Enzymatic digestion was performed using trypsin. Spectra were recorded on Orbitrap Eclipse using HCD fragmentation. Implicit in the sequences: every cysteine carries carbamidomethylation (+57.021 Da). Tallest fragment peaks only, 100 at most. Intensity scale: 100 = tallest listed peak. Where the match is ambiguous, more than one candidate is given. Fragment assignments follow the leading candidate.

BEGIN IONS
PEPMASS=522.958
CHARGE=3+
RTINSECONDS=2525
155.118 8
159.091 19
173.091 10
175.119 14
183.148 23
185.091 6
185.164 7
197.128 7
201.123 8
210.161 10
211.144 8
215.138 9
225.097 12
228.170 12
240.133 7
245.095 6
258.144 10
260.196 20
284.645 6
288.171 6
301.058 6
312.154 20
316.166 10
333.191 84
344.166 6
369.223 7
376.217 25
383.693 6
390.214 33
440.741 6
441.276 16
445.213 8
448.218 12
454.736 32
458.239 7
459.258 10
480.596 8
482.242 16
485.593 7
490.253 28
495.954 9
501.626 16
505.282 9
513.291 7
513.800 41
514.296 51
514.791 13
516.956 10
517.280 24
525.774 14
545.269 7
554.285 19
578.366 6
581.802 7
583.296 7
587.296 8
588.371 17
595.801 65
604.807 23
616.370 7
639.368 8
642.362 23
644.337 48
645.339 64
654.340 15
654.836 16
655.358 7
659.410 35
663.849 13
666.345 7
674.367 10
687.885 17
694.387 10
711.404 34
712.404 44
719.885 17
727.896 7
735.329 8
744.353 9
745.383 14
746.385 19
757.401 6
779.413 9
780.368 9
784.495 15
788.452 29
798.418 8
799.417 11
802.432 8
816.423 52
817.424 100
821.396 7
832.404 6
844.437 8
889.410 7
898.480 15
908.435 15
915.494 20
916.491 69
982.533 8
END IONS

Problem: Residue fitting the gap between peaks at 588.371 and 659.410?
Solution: Between the peaks lies a gap of 71.039, matching alanine (A), for which the residue mass is 71.037.

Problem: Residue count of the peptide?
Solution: Peptide length = 15 residues.

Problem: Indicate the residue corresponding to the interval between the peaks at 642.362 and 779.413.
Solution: Gap of 137.051 observed, consistent with residue mass 137.059 for histidine (H).

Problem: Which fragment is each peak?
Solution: y2 at 260.196, y6 at 588.371, y7 at 659.410, y8 at 788.452, y10 at 982.533, y14(2+) at 719.885, b6 at 642.362, b7 at 779.413, b7(2+) at 390.214, b8(2+) at 454.736, b9(2+) at 490.253, b10(2+) at 525.774, b11(2+) at 554.285, b12(2+) at 604.807, b13(2+) at 654.340, y14-CH4SO(2+) at 687.885, b6-CH4SO at 578.366, b11-H2O(2+) at 545.269, b12-H2O(2+) at 595.801, b13-H2O(2+) at 645.339, prec-CH4SO(3+) at 501.626, prec-H2O(3+) at 516.956, prec-NH3(3+) at 517.280, int GTV-H2O at 240.133, int GTV at 258.144, int PM(ox)V at 344.166

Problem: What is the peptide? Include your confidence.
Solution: KPM(ox)VLGHEAAGTVIK, firm
Likely also present: KVATPVDWK, charge 2, m/z 522.29; its peaks: b2 at 228.170, y2 at 333.191, y3 at 448.218, y5 at 644.337, b7 at 711.404, y6 at 745.383, y7 at 816.423, y8 at 915.494